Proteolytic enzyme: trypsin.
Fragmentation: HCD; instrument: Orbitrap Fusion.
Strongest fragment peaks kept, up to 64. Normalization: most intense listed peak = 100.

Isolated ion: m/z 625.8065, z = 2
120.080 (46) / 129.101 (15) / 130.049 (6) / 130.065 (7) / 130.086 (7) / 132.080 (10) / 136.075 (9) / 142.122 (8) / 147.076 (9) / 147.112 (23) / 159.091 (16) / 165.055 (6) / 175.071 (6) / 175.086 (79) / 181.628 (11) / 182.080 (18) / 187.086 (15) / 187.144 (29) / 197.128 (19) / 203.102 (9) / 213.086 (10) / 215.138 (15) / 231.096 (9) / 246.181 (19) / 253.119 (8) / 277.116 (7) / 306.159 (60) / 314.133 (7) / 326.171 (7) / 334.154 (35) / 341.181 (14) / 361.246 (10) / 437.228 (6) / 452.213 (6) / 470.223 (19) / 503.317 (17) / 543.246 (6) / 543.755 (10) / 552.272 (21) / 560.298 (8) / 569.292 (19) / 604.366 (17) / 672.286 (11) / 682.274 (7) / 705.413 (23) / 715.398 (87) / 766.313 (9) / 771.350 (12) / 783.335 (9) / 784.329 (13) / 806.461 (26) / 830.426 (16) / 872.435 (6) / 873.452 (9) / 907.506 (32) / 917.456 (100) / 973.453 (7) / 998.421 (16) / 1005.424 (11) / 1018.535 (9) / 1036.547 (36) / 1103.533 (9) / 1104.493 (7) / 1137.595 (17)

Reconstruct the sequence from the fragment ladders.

A neutral mass of 1249.598 Da follows from the precursor at m/z 625.8065 with charge 2+.

Start at 19.018 (water plus a proton) and follow the y series from the C-terminus:
y1 147.112: +128.094 = K
y2 246.181: +99.069 = V
y4 503.317: +257.136 = a gap that could be A + W, or E + K, or R + T
y6 715.398: +212.081 = a gap that could be D + P
y7 830.426: +115.028 = D
y8 917.456: +87.030 = S
y9 1103.533: +186.077 = W
What remains between the final y ion and the whole peptide (MH+)? 147.07 = F

b series (read from the N-terminus; start 1.007, a proton):
b2 334.154: +333.147 = a gap that could be F + W
b? 1005.424: +671.270 = a gap that this step does not resolve
b? 1104.493: +99.069 = V
End of the b ladder to MH+ - H2O: 128.10 = K

Reading, N- to C-terminus: FWSD[212.081 Da][257.136 Da]VK (unresolved stretches are given as masses).

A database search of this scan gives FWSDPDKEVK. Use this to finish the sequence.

Gap 212.081 -> PD (212.080)
Gap 257.136 -> KE (257.138)
Calculated mass 1249.598 Da; observed 1249.598 Da.

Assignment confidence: 99%
Peak assignments:
ion	m/z
y8	917.46
y6	715.40
a2	306.16
imm(F)	120.08
b2	334.15
y1	147.11
y9(2+)	552.27
internal-PDKEV	569.29
y2	246.18
internal-PDKE	470.22
y4	503.32
imm(W)	159.09
y7	830.43
y1-H2O	129.10
internal-PDK	341.18
b8	1005.42
internal-DP	213.09
y9	1103.53
y1-NH3	130.09
b9	1104.49